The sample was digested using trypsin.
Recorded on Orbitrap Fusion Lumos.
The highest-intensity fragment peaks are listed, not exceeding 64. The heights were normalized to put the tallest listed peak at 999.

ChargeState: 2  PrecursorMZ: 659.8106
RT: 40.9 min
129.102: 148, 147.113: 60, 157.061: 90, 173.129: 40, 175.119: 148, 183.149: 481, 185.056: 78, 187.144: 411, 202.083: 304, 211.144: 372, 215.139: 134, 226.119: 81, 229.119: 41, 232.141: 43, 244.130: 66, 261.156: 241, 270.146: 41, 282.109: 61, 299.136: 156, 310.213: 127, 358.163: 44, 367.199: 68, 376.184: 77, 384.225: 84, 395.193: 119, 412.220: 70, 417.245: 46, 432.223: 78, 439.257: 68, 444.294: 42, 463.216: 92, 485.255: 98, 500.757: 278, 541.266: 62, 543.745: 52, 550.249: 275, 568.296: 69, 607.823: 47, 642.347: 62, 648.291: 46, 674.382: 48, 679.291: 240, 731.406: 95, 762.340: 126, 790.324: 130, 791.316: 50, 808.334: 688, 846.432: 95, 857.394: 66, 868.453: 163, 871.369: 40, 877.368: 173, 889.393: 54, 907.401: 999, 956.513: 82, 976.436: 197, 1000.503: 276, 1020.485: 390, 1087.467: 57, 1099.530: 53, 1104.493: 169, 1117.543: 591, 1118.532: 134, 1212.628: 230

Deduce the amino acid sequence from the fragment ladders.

A neutral mass of 1317.607 Da follows from the precursor at m/z 659.8106 with charge 2+.

For the y series, read from the C-terminus and start from water plus a proton (19.018):
y1 147.113: +128.095 = K
y2 261.156: +114.043 = N
y3 376.184: +115.028 = D
y4 463.216: +87.032 = S
y5 550.249: +87.033 = S
y6 679.291: +129.042 = E
y7 808.334: +129.043 = E
y8 907.401: +99.067 = V
y9 1020.485: +113.084 = L/I
y10 1117.543: +97.058 = P
The last y ion falls 201.07 short of MH+, which corresponds to a mass that would fit N + S

b ions, from the N-terminus, starting at a proton (1.007):
b2 202.083: +201.076 = a mass that would fit N + S
b3 299.136: +97.053 = P
b4 412.220: +113.084 = L/I

Together the steps give (201.076 Da)PLVEESSDNK, with each open stretch written as its mass. L = Leu or Ile.

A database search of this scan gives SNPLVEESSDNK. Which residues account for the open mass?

Gap 201.076 -> SN (201.075)
Total: 1317.605 Da calculated, 1317.607 Da from the precursor.

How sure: confident
Peak labels: {"y1-H2O": 129.102, "y1": 147.113, "int PL-CO": 183.149, "b2-NH3": 185.056, "b2": 202.083, "int PL": 211.144, "int VE": 229.119, "y2-NH3": 244.130, "y2": 261.156, "b3-NH3": 282.109, "b3": 299.136, "int PLV": 310.213, "int VEE": 358.163, "y3": 376.184, "a4": 384.225, "b4-NH3": 395.193, "b4": 412.220, "int PLVE": 439.257, "y4": 463.216, "y5": 550.249, "int PLVEE": 568.296, "y6": 679.291, "y7-H2O": 790.324, "y7": 808.334, "y8-H2O": 889.393, "y8": 907.401, "y9": 1020.485, "y10-H2O": 1099.530, "y10": 1117.543}